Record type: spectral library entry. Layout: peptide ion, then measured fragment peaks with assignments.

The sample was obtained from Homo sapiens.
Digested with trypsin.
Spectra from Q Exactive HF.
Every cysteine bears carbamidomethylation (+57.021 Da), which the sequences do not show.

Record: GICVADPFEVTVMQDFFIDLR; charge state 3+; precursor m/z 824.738
173.129 21 internal VT-CO
175.119 23 y1
183.112 8 internal VT-H2O
201.123 11 internal VT
232.111 8 internal CV-CO
238.217 11
240.134 18
244.165 8
245.128 8 internal PF
256.227 22
260.106 23 internal CV
288.203 95 y2
331.141 52 b3
339.204 9
374.171 29 internal PFE
403.229 25 y3
446.169 7 internal CVAD
473.242 27 internal PFEV
516.316 10 y4
556.274 27
659.311 7
663.383 27 y5
742.341 8
810.450 57 y6
819.331 11
860.409 8 b8
925.479 72 y7
926.468 35
989.437 11 b9
1001.436 11
1036.508 11 y8-NH3
1053.541 68 y8
1054.528 37
1184.580 100 y9
1185.566 62
1283.657 22 y10
1284.641 24
1384.676 37 y11
1385.696 22
1484.728 8
Estimated probability: 0.99

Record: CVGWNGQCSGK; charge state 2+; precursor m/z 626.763
110.072 5
129.102 7 y1-H2O
133.043 6 a1
159.091 5 immonium W
169.097 6
178.055 4
189.057 4
210.025 4
215.086 5
232.111 100 a2
260.106 18 b2
291.164 5 y3
317.128 16 b3
368.155 5
382.083 7
437.179 9
451.197 6 y4
634.390 5
636.278 15 y6
750.320 23 y7
993.423 54 y9
Estimated probability: 0.99

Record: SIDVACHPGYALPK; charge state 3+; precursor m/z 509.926
110.072 7 immonium H
120.081 3
128.107 6
129.102 10 y1-H2O
130.086 3 y1-NH3
133.043 2 immonium C(cam)
136.075 3 immonium Y
147.113 7 y1
159.113 3
169.133 5
173.128 100 a2
187.107 12 internal DV-CO
201.123 14 b2
215.103 8 internal DV
226.155 8 y2-H2O
244.165 36 y2
286.140 3 internal DVA
298.097 3 internal CH
316.149 7 b3
369.134 3 internal ACH
389.182 5 internal PGYA
474.272 3
502.267 7 internal PGYAL
521.764 2 y9++
555.234 6
557.279 3 y10++
583.228 7
648.372 3 y6
664.329 7 y12++
745.423 21 y7
870.399 3
882.481 5 y8
900.364 3
969.462 3
971.407 11
972.399 4
1042.521 3 y9
1056.497 3
1084.490 12
1113.553 2 y10
Estimated probability: 0.99

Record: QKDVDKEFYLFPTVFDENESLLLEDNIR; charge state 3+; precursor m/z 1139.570
240.133 11 b2-NH3
280.166 21 internal PTV-H2O
298.176 13 internal PTV
402.246 31 y3
517.273 33 y4
560.272 22 internal PTVFD
568.276 11 b5-H2O
569.261 12 b5-NH3
646.316 65 y5
698.354 11 b11-H2O++
707.352 13 b11++
759.400 100 y6
797.394 10 b13-H2O++
828.427 11
872.484 87 y7
932.402 11
973.468 12 b8-NH3
985.569 40 y8
1002.503 31 y17++
1072.600 89 y9
1076.038 17 y18++
1136.533 16 b9-NH3
1153.566 10
1201.640 39 y10
1248.624 15 b10-H2O
1249.614 42 b10-NH3
1266.636 31 b10
1315.684 52 y11
1395.693 26 b11-H2O
1396.683 77 b11-NH3
1413.703 69 b11
1426.715 11 y12-H2O
1444.728 39 y12
1559.757 69 y13
1689.811 12 y14-NH3
1706.828 96 y14
1805.895 16 y15
1806.897 20 y15 isotope
1906.943 15 y16
2003.999 57 y17
Estimated probability: 0.99